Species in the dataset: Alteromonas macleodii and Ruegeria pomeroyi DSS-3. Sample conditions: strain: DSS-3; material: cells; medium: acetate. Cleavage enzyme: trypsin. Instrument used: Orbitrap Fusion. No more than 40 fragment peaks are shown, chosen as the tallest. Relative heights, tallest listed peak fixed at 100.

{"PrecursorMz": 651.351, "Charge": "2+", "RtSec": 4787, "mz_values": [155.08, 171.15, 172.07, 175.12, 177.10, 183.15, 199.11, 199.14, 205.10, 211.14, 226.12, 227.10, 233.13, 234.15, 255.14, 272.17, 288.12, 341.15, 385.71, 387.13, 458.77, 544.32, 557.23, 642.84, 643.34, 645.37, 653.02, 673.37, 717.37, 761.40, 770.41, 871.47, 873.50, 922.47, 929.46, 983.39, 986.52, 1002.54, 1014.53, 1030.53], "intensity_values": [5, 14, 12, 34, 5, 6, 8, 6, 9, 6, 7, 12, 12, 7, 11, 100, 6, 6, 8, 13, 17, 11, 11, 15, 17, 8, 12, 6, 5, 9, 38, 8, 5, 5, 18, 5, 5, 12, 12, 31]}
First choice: NGVDFLRVEPR, 0.90
Modifications: none
Elemental formula: C57H92N18O17
Calculated monoisotopic mass: 1300.6888 Da
Matched intensity: 52%
Backbone bonds with an ion: 4 of 10
Source protein: Outer membrane protein assembly factor BamA (bamA, Q5LSU6)
Protein's organism: Ruegeria pomeroyi
Stretches of unproven order: N1-G2, V3-D4, F5-E9
Explained peaks:
272.17,y2
175.12,y1
1030.53,b9
458.77,y7^2+
643.34,precursor-NH3^2+ isotope
642.84,precursor-NH3^2+
1014.53,y8-NH3
227.10,internal-EP
1002.54,a9
172.07,b2
255.14,y2-NH3
199.11,internal-EP-CO